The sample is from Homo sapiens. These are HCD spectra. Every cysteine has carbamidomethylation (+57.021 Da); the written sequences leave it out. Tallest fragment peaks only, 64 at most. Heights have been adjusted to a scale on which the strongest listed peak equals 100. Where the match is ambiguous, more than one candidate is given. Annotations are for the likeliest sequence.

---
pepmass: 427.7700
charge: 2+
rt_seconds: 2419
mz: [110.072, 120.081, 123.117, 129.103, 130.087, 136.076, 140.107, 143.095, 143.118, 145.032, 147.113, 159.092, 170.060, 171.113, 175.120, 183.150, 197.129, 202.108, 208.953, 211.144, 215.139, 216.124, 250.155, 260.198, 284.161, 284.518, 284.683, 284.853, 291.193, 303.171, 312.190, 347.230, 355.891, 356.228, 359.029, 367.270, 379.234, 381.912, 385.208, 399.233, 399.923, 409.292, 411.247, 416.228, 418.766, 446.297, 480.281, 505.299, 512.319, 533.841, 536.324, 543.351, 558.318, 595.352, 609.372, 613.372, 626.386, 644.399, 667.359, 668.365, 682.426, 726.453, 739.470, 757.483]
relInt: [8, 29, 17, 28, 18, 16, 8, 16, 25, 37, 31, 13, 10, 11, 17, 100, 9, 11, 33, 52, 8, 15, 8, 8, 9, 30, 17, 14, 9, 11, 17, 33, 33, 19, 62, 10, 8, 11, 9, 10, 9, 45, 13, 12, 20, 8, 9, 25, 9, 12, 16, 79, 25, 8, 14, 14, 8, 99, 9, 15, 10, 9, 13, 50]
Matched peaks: y1 +K at 147.113 | y2 +L at 260.198 | y3 +S at 347.230 | y4 +V at 446.297 | y5 +P at 543.351 | y6 +T at 644.399 | y7 +L at 757.483 | b2 +PL at 211.144 | b3 +T at 312.190 | b6 +PVS at 595.352 | y1-18 at 129.103 | y1-17 at 130.087 | y4-17^2+ at 215.139 | y6-18 at 626.386 | y7-18 at 739.470 | a2 at 183.150 | p-18^2+ at 418.766 | internal PV at 197.129 | internal PVS at 284.161 | internal TPVS at 385.208
Ranked matches: {"PLTPVSLK": "99%"}
Monoisotopic mass: 853.5273 Da
Bond coverage: 7 of 7
Organism: Homo sapiens